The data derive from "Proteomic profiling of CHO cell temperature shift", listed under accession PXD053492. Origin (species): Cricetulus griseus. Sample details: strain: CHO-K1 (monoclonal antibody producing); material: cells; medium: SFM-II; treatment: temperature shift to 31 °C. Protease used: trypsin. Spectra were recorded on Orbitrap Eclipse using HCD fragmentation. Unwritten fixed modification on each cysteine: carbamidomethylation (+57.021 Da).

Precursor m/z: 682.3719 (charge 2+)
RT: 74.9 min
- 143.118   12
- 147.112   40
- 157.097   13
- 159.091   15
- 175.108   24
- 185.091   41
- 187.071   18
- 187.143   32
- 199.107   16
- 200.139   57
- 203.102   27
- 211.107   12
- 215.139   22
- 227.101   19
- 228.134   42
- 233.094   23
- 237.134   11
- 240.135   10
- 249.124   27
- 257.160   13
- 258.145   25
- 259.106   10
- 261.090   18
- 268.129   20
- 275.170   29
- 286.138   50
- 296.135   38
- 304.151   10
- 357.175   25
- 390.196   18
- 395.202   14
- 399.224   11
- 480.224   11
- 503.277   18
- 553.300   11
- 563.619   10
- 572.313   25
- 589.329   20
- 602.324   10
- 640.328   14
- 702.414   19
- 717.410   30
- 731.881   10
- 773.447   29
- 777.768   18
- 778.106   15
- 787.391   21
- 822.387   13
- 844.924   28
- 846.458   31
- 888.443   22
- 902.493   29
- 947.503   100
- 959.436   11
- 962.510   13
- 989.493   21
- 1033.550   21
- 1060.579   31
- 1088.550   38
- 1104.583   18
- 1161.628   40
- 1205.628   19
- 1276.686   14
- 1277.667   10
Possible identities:
1. TTTLTETILDQK (0.90)
Modified residues: none; Formula: C58H102N14O23; Error: +3.7 ppm; Share of listed intensity explained: 39%; Bond coverage: 9 of 11; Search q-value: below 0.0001; Precursor neutral mass: 1362.729 Da
Peak annotations: 147.112 -> y1, 275.170 -> y2, 390.196 -> y3, 503.277 -> y4, 717.410 -> y6, 846.458 -> y7, 947.503 -> y8, 1060.579 -> y9, 1161.628 -> y10, 203.102 -> b2, 304.151 -> b3, 257.160 -> y2-H2O, 258.145 -> y2-NH3, 572.313 -> y10-H2O^2+, 185.091 -> b2-H2O, 286.138 -> b3-H2O, 399.224 -> b4-H2O, 175.108 -> a2
Another precursor seems to contribute: NLEPEWATAATEVKEQTK, charge 3, m/z 682.34; its peaks: 228.134 -> b2, 357.175 -> b3, 962.510 -> y8, 1033.550 -> y9, 1104.583 -> y10, 1205.628 -> y11